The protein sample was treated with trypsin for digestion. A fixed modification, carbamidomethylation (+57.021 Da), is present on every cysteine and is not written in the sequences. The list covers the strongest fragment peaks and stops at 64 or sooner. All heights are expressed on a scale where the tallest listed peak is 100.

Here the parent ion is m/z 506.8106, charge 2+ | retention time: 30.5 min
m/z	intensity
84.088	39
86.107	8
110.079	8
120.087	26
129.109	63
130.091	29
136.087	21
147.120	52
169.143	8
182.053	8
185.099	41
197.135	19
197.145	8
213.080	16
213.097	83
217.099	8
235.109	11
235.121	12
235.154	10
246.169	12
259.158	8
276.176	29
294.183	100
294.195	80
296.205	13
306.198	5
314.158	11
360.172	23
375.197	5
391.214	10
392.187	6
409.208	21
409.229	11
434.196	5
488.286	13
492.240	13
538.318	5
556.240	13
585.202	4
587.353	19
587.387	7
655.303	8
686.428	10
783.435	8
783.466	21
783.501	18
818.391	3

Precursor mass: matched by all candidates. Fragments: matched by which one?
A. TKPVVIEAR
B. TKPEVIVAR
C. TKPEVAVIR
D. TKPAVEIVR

A
For the b and y ions, the match counts are 6 for A, 2 for B, 2 for C and 2 for D.

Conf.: high
Peak annotations: 375.20 y3 +EAR, 488.29 y4 +I, 587.35 y5 +V, 294.18 y5^2+, 686.43 y6 +V, 783.47 y7 +P